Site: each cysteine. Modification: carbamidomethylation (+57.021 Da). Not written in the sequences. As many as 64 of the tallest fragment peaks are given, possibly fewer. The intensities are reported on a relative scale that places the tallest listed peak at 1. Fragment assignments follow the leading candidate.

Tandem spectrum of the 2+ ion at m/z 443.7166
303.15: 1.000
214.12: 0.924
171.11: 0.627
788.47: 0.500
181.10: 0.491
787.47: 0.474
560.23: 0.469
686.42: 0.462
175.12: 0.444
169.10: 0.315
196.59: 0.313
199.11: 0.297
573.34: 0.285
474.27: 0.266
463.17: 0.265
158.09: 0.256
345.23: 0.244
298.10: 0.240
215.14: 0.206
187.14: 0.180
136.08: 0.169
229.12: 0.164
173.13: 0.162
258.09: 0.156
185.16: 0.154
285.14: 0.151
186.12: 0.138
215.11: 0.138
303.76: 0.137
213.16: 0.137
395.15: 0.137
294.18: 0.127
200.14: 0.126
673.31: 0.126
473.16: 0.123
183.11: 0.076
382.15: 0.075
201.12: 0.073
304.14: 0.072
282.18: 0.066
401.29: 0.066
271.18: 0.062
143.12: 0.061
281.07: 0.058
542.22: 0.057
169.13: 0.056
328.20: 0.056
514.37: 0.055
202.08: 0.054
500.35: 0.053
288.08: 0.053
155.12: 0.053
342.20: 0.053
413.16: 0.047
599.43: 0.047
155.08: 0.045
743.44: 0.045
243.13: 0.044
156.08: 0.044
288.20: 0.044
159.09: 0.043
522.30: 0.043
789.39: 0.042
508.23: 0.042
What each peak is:
mz,ion
186.12,a2
214.12,b2
285.14,y2-H2O
303.15,y2
395.15,int PCH
463.17,y3
508.23,int LPCH
542.22,y4-H2O
560.23,y4
673.31,y5
Top candidate: VNLPCHF
Reliability: good, 95%
Mods: only the fixed ones | Monoisotopic mass: 885.4167 Da | Precursor mass error: +2.2 ppm | Share of listed intensity explained: 28% | Backbone bonds with an ion: 4 of 6 | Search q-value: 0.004 | Source protein: Versican core protein (VCAN, A0A5F5PVK6) | Residues: 40-46 | Neutral mass: 885.419 Da | Specificity: one end was not made by the enzyme

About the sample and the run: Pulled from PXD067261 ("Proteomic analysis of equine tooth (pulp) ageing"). Organism of origin: Equus caballus. Sample details: material: dental pulp of cheek tooth; extract: guanidine hydrochloride extract. Peptides were produced with trypsin as the protease. Acquisition was done on Q Exactive HF.